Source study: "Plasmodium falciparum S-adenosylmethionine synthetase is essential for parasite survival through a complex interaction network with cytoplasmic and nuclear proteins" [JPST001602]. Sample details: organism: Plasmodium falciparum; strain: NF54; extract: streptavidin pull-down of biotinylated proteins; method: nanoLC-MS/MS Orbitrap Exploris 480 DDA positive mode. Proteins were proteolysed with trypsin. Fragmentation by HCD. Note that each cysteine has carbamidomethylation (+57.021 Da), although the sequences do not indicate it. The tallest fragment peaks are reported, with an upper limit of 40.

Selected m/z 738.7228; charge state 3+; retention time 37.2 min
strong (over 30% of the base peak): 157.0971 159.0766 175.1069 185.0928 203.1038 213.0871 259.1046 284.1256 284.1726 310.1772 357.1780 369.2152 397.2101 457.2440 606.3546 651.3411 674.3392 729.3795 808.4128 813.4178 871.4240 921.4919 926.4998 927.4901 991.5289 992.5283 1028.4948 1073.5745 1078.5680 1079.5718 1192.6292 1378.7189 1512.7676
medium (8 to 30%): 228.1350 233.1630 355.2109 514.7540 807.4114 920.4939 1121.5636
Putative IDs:
1. TTGSNIKPNDIFINEIFYK (confidence 0.99)
PTMs: none
Theoretical neutral mass: 2213.1368 Da
Cleavages seen: 9 of 18
Termini: one end was not made by the enzyme
Order not shown by the fragments: G3-K7, P8-N9, N14-I16, Y18-K19
Peak identities:
m/z 310.1772: y2
m/z 457.2440: y3
m/z 813.4178: y6
m/z 926.4998: y7
m/z 1073.5745: y8
m/z 651.3411: y10^2+
m/z 1512.7676: y12
m/z 203.1038: b2
m/z 1028.4948: b10
m/z 514.7540: b10^2+
m/z 185.0928: b2-H2O
m/z 175.1069: a2
m/z 259.1046: GSN internal
m/z 357.1780: INE internal